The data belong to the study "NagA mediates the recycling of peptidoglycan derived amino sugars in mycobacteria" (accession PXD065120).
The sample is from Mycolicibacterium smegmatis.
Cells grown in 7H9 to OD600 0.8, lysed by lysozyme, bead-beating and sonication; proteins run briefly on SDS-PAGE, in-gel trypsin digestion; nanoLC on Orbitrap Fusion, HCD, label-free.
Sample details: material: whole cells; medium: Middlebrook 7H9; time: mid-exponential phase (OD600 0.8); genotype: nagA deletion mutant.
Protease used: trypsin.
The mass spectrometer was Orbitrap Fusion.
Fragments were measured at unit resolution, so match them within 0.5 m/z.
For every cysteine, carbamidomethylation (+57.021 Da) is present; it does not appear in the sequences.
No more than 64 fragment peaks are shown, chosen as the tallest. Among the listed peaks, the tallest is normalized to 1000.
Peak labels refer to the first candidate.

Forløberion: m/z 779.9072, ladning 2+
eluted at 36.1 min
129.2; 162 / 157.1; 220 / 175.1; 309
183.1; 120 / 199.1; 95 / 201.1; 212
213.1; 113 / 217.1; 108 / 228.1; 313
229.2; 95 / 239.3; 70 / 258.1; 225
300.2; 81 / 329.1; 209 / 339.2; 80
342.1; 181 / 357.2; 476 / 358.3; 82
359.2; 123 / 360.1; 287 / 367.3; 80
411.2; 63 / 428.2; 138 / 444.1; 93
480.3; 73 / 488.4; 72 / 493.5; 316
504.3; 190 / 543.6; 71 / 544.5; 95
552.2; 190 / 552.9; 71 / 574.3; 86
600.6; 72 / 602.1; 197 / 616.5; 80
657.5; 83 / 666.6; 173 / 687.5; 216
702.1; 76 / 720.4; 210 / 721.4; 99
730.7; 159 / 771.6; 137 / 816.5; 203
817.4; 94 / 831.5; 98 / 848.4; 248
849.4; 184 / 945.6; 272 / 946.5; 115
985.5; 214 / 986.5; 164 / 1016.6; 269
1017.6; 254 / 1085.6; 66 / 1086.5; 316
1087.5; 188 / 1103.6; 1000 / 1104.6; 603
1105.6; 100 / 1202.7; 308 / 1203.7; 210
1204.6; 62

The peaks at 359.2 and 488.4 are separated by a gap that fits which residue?
The spacing comes out at 129.2. That corresponds to glutamate (E), residue mass 129.0.

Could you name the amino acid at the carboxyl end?
Arginine, written R.

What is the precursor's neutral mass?
The calculation (m/z − 1.00728) × 2 returns 1557.800 Da.

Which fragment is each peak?
175.1 [y1 +R] | 359.2 [y3 +LA] | 488.4 [y4 +E] | 616.5 [y5 +K] | 687.5 [y6 +A] | 816.5 [y7 +E] | 945.6 [y8 +E] | 1016.6 [y9 +A] | 1103.6 [y10 +S] | 1202.7 [y11 +V] | 602.1 [y11++] | 666.6 [y12++ +E] | 702.1 [y13++ +A] | 730.7 [y14++ +G] | 157.1 [b2 +VG] | 228.1 [b3 +A] | 357.2 [b4 +E] | 1085.6 [y10-H2O] | 339.2 [b4-H2O] | 129.2 [a2] | 428.2 [a5] | 657.5 [b13++ or y12-H2O++] | 358.3 [b4 M+1] | 817.4 [y7 M+1] | 946.5 [y8 M+1] | 1104.6 [y10 M+1] | 1203.7 [y11 M+1]

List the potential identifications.
VGAEVSAEEAKELAR
Estimated confidence: 99%

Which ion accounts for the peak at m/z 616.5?
The peak at m/z 616.5 comes from y5, that is, the last 5 residues (KELAR), charge 1+.

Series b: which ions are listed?
b2, b3 and b4.

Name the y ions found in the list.
y1, y3, y4, y5, y6, y7, y8, y9, y10, y11, y12, y13 and y14.